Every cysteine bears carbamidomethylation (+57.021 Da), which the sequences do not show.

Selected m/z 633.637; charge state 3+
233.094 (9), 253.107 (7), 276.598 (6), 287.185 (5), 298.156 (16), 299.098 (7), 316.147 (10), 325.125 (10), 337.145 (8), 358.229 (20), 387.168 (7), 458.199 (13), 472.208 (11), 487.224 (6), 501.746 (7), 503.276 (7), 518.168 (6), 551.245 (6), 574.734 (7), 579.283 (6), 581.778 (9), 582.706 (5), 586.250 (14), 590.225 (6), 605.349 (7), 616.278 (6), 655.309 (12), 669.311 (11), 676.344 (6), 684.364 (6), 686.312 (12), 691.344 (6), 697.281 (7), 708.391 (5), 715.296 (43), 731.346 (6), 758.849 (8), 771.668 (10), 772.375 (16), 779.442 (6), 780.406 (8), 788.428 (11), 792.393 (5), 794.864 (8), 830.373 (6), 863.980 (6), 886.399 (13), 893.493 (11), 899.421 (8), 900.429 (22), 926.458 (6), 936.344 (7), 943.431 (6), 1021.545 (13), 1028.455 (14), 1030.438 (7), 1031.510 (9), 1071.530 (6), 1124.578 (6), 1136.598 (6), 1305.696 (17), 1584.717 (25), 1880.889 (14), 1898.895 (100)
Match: KWAWEAVEALENHCR, firm
Chemical formula: C84H123N25O24S; Monoisotopic mass: 1897.8894 Da; Backbone bonds with an ion: 8 of 14; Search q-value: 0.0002; Measured neutral mass: 1897.889 Da; Stretches of unproven order: K1-W2, A3-A6, H13-R15
Annotation:
* 472.208 = y3
* 586.250 = y4
* 715.296 = y5
* 899.421 = y7
* 1028.455 = y8
* 1584.717 = y13
* 772.375 = b6
* 1071.530 = b9
* 697.281 = y5-H2O
* 298.156 = b2-NH3
* 287.185 = a2
* 1898.895 = precursor
* 387.168 = internal-AWE
* 458.199 = internal-AWEA

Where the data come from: The sample material stems from Homo sapiens. The digest was prepared with trypsin. What were the spectra measured on? timsTOF Pro. Multiply charged fragments may be listed at their singly charged m/z, since the data were charge-deconvoluted.